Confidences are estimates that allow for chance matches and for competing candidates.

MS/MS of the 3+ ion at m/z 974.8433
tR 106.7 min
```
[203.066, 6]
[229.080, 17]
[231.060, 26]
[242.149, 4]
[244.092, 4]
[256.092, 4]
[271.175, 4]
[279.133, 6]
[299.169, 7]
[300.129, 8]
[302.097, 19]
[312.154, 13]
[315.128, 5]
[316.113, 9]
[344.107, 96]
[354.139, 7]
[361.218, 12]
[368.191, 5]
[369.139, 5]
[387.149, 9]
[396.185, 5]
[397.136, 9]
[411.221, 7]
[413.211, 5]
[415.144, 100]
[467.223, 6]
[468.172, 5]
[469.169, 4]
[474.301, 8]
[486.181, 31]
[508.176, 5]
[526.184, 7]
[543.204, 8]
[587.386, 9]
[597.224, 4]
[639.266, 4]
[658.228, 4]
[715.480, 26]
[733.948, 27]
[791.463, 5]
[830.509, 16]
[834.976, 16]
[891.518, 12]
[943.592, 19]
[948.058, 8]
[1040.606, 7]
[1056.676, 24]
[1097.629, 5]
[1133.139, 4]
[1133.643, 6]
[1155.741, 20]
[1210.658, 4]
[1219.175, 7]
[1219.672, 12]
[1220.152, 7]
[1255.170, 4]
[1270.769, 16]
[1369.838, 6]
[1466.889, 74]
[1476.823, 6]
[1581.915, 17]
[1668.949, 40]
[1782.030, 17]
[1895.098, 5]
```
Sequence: (+42.01)-ADDAAGDANGGALLSDPVDVIIDKLLSVR
Assignment confidence: 99%
Mods: acetylation on the N-terminus
Formula: C125H208N34O46
Calculated monoisotopic mass: 2921.4982 Da
Error: +3.4 ppm
Matched intensity: 90%
Protein: Serine/threonine-protein phosphatase (PHATRDRAFT_50645, B7FRF1)
Location: 2-30
Stretches of unproven order: A1-D2, G10-A12, S27-R29
Marked peaks:
361.218,y3
474.301,y4
587.386,y5
715.480,y6
830.509,y7
943.592,y8
1056.676,y9
1155.741,y10
1270.769,y11
1369.838,y12
1466.889,y13
733.948,y13 2+
1581.915,y14
791.463,y14 2+
1668.949,y15
834.976,y15 2+
1782.030,y16
891.518,y16 2+
1895.098,y17
948.058,y17 2+
1040.606,y20 2+
1097.629,y21 2+
1133.139,y22 2+
1219.175,y24 2+
229.080,b2
344.107,b3
415.144,b4
486.181,b5
543.204,b6
658.228,b7
1210.658,y24-NH3 2+
397.136,b4-H2O
468.172,b5-H2O
316.113,a3
387.149,a4
203.066,int. SD
231.060,int. DD
242.149,int. GAL
244.092,int. AGD
299.169,int. GGAL
300.129,int. ANGG
302.097,int. DDA
312.154,int. DPV
315.128,int. DAAG
411.221,int. PVDV
1133.643,y22 2+ M+1
1219.672,y24 2+ M+1

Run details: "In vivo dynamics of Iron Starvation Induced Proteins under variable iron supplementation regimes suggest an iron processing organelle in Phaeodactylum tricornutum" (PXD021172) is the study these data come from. Sample: Phaeodactylum tricornutum. Enzyme used for proteolysis: trypsin. What were the spectra measured on? Q Exactive Plus.